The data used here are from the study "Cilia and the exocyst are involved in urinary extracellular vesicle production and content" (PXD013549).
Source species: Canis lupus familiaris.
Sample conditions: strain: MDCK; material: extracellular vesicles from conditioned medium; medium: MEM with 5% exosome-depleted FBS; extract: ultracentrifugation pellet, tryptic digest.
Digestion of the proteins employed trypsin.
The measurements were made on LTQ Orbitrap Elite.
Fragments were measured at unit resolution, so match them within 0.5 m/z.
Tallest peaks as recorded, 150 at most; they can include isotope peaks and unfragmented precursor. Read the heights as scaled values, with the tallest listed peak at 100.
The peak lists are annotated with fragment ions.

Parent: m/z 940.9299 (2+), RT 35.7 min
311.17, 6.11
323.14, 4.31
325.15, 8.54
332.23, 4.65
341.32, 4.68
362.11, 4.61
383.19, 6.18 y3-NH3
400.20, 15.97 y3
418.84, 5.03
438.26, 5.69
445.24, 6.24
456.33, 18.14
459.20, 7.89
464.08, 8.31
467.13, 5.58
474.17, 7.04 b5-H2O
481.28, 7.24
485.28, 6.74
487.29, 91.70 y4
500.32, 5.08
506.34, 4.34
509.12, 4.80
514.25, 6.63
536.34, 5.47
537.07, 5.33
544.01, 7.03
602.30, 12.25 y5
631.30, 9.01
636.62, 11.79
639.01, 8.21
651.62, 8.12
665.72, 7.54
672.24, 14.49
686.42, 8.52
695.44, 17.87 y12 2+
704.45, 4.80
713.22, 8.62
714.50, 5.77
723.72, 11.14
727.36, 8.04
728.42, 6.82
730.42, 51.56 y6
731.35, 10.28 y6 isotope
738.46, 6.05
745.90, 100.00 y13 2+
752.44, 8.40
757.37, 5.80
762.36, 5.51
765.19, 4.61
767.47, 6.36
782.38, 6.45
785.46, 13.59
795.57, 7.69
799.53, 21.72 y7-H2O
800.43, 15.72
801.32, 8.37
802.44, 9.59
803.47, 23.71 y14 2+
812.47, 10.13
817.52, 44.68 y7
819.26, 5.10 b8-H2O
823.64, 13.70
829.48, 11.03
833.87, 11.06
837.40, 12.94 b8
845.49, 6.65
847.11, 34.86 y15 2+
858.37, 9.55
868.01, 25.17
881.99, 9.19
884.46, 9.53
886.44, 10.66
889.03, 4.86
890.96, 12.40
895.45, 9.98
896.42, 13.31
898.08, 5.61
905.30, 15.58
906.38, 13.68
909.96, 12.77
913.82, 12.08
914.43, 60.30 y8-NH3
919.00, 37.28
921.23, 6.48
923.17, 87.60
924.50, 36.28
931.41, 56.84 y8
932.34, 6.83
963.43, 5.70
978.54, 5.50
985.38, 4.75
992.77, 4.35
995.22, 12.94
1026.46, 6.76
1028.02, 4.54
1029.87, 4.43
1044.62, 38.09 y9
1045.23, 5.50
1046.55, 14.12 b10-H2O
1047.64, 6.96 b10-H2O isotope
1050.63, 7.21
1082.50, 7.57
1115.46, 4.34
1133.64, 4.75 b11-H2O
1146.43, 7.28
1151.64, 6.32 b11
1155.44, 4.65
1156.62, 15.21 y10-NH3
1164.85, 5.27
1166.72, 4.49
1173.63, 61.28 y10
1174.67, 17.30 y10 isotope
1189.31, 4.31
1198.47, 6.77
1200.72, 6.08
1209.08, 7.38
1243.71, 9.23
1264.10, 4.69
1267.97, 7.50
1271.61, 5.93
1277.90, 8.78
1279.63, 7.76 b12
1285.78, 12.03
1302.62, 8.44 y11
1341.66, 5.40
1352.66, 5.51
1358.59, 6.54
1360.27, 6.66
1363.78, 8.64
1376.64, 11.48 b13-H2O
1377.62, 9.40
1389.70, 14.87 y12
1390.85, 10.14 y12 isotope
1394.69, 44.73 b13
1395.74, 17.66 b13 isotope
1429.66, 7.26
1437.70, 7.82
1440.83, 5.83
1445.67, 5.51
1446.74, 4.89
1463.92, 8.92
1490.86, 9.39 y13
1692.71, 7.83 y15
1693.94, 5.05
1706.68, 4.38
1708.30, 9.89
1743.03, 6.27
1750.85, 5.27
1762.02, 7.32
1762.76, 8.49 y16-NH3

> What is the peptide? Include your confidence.
TSSDTSEELNSQDSPRK (confident, 99%)